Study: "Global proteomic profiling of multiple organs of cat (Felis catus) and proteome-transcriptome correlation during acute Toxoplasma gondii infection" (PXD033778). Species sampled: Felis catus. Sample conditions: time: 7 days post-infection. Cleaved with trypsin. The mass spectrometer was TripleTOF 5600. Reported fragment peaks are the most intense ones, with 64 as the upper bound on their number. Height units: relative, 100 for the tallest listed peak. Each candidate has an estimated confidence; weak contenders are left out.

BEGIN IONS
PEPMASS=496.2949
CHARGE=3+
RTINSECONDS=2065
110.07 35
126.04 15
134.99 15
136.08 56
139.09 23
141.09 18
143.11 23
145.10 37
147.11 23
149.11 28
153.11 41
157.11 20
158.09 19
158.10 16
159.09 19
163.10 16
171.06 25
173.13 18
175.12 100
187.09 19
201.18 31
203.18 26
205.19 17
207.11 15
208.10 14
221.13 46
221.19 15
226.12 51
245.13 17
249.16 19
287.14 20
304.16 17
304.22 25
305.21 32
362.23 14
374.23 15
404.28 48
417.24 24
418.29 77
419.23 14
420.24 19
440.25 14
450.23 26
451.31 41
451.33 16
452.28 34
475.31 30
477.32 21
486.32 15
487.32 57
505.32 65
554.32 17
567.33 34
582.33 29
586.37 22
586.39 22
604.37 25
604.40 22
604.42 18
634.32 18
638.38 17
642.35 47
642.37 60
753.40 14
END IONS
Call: [iTRAQ8plex]-LSVLQPQIER
Assignment confidence: 0.99
Could also be: nothing close
Modified residues: an iTRAQ 8-plex tag on the N-terminus
Calculated mass: 1485.8822 Da
Mass error: -13.0 ppm
Explained intensity: 30%
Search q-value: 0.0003
Protein's organism: Felis catus
Precursor neutral mass: 1485.863 Da
Fragment assignments:
mz,ion
175.12,y1+
304.16,y2+
417.24,y3+
642.35,y5+
418.29,b1+
505.32,b2+
604.40,b3+
157.11,y1-H2O+
158.09,y1-NH3+
287.14,y2-NH3+
487.32,b2-H2O+
586.39,b3-H2O+
477.32,a2+
305.21,cleaved tag